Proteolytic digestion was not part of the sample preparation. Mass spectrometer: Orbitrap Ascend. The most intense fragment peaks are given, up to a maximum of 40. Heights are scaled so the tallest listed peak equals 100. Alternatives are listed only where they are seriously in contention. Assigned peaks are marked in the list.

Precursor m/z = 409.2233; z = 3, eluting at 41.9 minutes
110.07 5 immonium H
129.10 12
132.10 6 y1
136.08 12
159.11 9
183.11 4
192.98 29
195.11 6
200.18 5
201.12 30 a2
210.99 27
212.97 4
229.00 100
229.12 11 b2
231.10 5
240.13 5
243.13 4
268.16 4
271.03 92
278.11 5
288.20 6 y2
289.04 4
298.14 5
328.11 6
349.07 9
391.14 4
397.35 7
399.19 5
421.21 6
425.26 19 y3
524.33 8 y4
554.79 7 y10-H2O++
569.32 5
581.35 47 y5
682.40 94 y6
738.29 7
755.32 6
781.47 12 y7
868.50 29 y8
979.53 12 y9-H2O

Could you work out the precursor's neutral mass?
The value is 1224.648 Da, the product of (m/z − 1.00728) and 3.

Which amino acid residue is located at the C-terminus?
It is leucine or isoleucine (L/I).

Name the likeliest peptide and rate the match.
VEESVTGVHRL
Reliability: 99%
Lower-ranked matches: -

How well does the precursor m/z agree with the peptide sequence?
Error +1.5 ppm vs. calculated m/z 409.2227.

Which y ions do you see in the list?
y1, y2, y3, y4, y5, y6, y7 and y8.

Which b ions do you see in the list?
b2.

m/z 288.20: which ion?
The signal at m/z 288.20 is annotated y2: the last 2 residues (RL), charge 1+.